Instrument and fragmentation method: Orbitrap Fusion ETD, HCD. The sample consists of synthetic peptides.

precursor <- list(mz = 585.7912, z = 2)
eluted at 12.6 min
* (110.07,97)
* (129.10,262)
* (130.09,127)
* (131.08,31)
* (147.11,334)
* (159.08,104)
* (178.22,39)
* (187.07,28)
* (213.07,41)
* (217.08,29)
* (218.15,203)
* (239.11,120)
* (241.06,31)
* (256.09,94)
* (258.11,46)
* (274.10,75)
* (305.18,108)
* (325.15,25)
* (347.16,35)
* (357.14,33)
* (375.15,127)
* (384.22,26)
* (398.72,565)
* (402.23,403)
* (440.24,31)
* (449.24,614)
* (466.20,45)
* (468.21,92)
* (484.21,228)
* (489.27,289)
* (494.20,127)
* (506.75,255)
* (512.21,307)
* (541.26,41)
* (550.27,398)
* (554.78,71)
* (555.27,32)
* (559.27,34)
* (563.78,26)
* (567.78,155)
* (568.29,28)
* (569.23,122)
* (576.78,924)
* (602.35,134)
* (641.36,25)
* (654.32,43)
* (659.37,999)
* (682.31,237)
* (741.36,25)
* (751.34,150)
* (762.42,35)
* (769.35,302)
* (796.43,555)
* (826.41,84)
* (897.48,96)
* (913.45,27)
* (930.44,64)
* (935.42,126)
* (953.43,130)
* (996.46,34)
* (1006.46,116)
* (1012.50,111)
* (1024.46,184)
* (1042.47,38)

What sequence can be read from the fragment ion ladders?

Precursor: m/z 585.7912; charge: 2+; neutral mass: 1169.568 Da.

Series: y; read from: C-terminus; start: water plus a proton (19.018):
y1 147.11: +128.09 = K
y2 218.15: +71.04 = A
y3 305.18: +87.03 = S
y4 402.23: +97.05 = P
y5 489.27: +87.04 = S
y6 602.35: +113.08 = L/I
y7 659.37: +57.02 = G
y8 796.43: +137.06 = H
y9 897.48: +101.05 = T
y10 1012.50: +115.02 = D
Intact peptide (MH+) less the final y ion: 158.08 = a gap that may be A + S, or G + T (this step gives no order)

b ions read from the N-terminal end; the starting point is a proton (1.007):
b2 159.08: +158.07 = a gap that may be A + S, or G + T (this step gives no order)
b3 274.10: +115.02 = D
b4 375.15: +101.05 = T
b5 512.21: +137.06 = H
b6 569.23: +57.02 = G
b7 682.31: +113.08 = L/I
b8 769.35: +87.04 = S
b10 953.43: +184.08 = a gap that may be P + S (this step gives no order)
b11 1024.46: +71.03 = A
From the final b ion to the whole peptide (MH+ minus water): 128.10 = K

From these steps alone: <158.07>DTHGLSPSAK. L stands for leucine or isoleucine, which have the same mass.

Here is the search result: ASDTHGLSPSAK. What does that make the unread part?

158.07 = AS (calculated 158.069)
Calculated mass 1169.568 Da; observed 1169.568 Da.

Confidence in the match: 0.99
Ions assigned:
* 110.07 = H immonium
* 129.10 = y1-H2O
* 130.09 = y1-NH3
* 131.08 = a2
* 147.11 = y1
* 159.08 = b2
* 217.08 = int. DT
* 218.15 = y2
* 239.11 = int. TH
* 256.09 = b3-H2O
* 274.10 = b3
* 305.18 = y3
* 347.16 = a4
* 357.14 = b4-H2O
* 375.15 = b4
* 384.22 = y4-H2O
* 398.72 = y8++
* 402.23 = y4
* 440.24 = y9-H2O++
* 449.24 = y9++
* 468.21 = b10-H2O++
* 484.21 = a5
* 489.27 = y5
* 494.20 = b5-H2O
* 506.75 = y10++
* 512.21 = b5
* 541.26 = y11-H2O++
* 550.27 = y11++
* 569.23 = b6
* 576.78 = p-H2O++
* 602.35 = y6
* 641.36 = y7-H2O
* 654.32 = a7
* 659.37 = y7
* 682.31 = b7
* 741.36 = a8
* 751.34 = b8-H2O
* 769.35 = b8
* 796.43 = y8
* 897.48 = y9
* 935.42 = b10-H2O
* 953.43 = b10
* 996.46 = a11
* 1006.46 = b11-H2O
* 1012.50 = y10
* 1024.46 = b11